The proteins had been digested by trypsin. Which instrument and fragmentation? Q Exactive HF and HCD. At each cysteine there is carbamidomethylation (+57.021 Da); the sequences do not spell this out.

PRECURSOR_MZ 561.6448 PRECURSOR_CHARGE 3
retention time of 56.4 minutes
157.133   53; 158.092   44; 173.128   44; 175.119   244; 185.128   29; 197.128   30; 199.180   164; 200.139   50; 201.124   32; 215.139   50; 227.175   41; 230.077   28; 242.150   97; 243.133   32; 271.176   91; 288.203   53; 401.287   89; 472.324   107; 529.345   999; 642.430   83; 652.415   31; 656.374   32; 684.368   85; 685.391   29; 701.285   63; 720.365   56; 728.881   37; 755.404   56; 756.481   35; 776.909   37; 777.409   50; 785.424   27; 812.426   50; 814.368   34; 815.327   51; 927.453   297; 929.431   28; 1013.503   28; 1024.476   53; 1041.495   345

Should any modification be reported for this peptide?
No reportable modification.

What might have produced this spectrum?
ILDRGEAGDNAGILLR
Probability correct: 99%
Could also be: none

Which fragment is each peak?
175.119 (y1), 288.203 (y2), 401.287 (y3), 642.430 (y6), 728.881 (y14++), 785.424 (y15++), 227.175 (b2), 684.368 (b6), 755.404 (b7), 812.426 (b8), 927.453 (b9), 1041.495 (b10), 158.092 (y1-NH3), 271.176 (y2-NH3), 720.365 (y14-NH3++), 776.909 (y15-NH3++), 1024.476 (b10-NH3), 199.180 (a2), 656.374 (a6), 1013.503 (a10), 230.077 (int DN), 242.150 (int AGI), 777.409 (y15-NH3++ isotope)

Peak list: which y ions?
y1, y2, y3, y6, y14 and y15.

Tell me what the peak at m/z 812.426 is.
mz=812.426; ion=b8; description=the first 8 residues (ILDRGEAG), charge 1+

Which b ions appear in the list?
b2, b6, b7, b8, b9 and b10.